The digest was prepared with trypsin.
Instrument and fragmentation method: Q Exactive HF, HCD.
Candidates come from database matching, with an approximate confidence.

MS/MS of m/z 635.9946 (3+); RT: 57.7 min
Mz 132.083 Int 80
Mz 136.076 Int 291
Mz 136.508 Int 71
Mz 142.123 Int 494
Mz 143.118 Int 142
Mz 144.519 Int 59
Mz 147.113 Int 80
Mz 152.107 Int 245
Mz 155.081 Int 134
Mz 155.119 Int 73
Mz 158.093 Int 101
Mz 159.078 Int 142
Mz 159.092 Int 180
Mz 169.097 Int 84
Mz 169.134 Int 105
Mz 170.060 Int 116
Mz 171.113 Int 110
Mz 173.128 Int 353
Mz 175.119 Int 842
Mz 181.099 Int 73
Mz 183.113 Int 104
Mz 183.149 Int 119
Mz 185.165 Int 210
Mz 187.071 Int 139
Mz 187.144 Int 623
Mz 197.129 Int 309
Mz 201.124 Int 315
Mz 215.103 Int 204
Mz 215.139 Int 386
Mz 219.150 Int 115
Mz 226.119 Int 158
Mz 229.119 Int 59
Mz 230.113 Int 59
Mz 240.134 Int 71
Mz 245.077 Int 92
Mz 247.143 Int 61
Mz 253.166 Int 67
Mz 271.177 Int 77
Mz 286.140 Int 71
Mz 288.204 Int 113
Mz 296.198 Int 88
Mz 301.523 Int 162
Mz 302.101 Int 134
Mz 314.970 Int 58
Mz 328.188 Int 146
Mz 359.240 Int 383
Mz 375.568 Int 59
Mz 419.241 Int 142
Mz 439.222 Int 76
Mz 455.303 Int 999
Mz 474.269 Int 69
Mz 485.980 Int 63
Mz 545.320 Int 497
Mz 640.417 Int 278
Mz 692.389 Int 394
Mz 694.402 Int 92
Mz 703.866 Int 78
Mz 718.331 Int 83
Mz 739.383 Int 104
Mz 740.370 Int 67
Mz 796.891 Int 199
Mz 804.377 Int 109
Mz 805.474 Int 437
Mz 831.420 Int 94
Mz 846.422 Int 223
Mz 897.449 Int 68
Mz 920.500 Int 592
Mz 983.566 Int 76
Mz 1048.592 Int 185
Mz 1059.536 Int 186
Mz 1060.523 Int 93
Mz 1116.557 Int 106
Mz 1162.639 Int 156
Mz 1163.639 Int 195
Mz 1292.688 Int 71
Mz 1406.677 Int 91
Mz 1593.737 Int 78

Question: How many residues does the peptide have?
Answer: 16 amino acid residues.

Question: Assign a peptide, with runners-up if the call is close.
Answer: LTVDADENKDLFWALR
Match confidence: high, 99%

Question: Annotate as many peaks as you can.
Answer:
  158.093 y1-NH3
  159.078 internal-DA-CO
  159.092 immonium W
  173.128 internal-TV-CO
  175.119 y1
  183.113 internal-TV-H2O
  187.071 internal-DA
  187.144 a2
  197.129 b2-H2O
  201.124 internal-TV
  215.103 internal-VD
  215.139 b2
  229.119 internal-DL
  245.077 internal-DE
  271.177 y2-NH3
  286.140 internal-VDA
  288.204 y2
  296.198 b3-H2O
  302.101 internal-DAD
  359.240 y3
  545.320 y4
  692.389 y5
  739.383 y12 2+
  796.891 y13 2+
  805.474 y6
  846.422 y14 2+
  920.500 y7
  1048.592 y8
  1162.639 y9
  1163.639 y9 13C

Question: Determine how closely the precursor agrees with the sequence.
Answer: Calc. m/z 635.9950, error -0.7 ppm.